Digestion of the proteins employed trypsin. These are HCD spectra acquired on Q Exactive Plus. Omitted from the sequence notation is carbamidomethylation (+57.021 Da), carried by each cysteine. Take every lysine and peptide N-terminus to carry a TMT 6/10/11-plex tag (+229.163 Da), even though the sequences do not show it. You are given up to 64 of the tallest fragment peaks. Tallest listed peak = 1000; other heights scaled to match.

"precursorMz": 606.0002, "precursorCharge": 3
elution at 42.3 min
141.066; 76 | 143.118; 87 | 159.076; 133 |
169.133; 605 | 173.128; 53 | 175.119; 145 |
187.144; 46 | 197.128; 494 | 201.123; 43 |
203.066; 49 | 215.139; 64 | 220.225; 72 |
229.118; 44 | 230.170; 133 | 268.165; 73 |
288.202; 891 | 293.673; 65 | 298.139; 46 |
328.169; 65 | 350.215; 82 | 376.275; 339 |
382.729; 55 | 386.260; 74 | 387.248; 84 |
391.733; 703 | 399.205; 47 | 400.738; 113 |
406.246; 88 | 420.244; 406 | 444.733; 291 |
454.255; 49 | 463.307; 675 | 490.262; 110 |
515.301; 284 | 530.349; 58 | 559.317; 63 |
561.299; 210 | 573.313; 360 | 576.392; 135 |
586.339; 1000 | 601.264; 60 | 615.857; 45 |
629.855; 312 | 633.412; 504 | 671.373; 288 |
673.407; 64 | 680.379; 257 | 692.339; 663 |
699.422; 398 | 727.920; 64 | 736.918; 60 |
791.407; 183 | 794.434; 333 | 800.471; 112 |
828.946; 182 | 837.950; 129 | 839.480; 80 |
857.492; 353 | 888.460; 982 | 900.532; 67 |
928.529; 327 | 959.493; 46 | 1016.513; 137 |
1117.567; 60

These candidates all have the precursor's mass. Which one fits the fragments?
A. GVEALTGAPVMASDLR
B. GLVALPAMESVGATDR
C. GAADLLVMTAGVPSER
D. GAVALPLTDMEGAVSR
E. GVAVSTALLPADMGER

Choice A (GVEALTGAPVMASDLR). How many b and y ions match? 18 for A, 1 for B, 1 for C, 1 for D and 2 for E.

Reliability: 99%
Explained peaks: 141.066 [int(TG-H2O)], 159.076 [int(TG)], 169.133 [int(PV-CO)], 175.119 [y1], 187.144 [int(LT-CO)], 197.128 [int(PV)], 201.123 [int(VE-CO)], 203.066 [int(SD)], 215.139 [int(LT)], 229.118 [int(VE)], 230.170 [intact tag], 268.165 [int(APV)], 288.202 [y2], 328.169 [int(PVM)], 386.260 [b2], 399.205 [int(APVM)], 444.733 [y8++], 490.262 [y4], 515.301 [b3], 561.299 [y5], 586.339 [b4], 601.264 [int(PVMASD)], 692.339 [y6], 699.422 [b5], 791.407 [y7], 800.471 [b6], 839.480 [b7-H2O], 857.492 [b7], 888.460 [y8], 900.532 [a8], 928.529 [b8], 959.493 [y9], 1016.513 [y10], 1117.567 [y11]